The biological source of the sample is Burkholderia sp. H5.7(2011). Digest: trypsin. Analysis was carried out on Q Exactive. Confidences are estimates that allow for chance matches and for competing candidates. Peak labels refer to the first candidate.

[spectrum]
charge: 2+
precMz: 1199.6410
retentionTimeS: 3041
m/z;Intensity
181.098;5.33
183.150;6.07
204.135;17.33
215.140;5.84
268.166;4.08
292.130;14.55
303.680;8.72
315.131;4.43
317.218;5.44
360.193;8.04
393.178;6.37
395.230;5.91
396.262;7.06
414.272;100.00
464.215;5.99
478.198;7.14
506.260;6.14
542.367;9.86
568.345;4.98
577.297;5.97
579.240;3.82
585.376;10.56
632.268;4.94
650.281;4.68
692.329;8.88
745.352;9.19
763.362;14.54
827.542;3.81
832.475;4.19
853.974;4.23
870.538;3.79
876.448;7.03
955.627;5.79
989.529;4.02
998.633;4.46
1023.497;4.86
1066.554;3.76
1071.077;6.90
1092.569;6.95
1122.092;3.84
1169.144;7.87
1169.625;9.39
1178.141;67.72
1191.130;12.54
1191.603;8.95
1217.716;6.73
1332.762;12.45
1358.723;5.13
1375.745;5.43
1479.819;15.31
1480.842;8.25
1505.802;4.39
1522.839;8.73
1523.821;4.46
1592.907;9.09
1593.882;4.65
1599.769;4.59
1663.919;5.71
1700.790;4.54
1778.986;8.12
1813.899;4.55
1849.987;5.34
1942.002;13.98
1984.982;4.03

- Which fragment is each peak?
  204.14 y2 +GK, 317.22 y3 +L, 414.27 y4 +P, 585.38 y5 +K(carb), 870.54 y8 +ATL, 998.63 y9 +K, 1375.75 y12 +DFD, 1522.84 y13 +F, 853.97 y15(2+) +AL, 1092.57 y19(2+), 215.14 b2 +IT, 506.26 b4 +YQ, 577.30 b5 +A, 692.33 b6 +D, 763.36 b7 +A, 876.45 b8 +L, 1023.50 b9 +F, 1599.77 b14, 1700.79 b15 +T, 1813.90 b16 +L, 1984.98 b17 +K(carb), 396.26 y4-H2O, 568.35 y5-NH3, 1358.72 y12-NH3, 1505.80 y13-NH3, 360.19 b3-H2O, 745.35 b7-H2O, 1191.13 parent-NH3(2+), 268.17 internal PLG, 292.13 internal YQ, 315.13 internal QAD, 393.18 internal TYQ, 464.22 internal TYQA

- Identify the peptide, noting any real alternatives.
  ITYQADALFDFDKATLK(carb)PLGK
Probability correct: 90%

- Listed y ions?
  y2, y3, y4, y5, y8, y9, y12, y13, y15 and y19.

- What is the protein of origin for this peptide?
  Membrane protein (VL15_26790, A0A0J5WMJ2, Burkholderia cepacia), residues 94 to 114; the same sequence is also encoded elsewhere (other genes: 6).

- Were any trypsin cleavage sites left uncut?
  1: after K13.

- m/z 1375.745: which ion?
  The identity of the m/z 1375.745 peak is y12: the last 12 residues (DFDKATLKPLGK), charge 1+.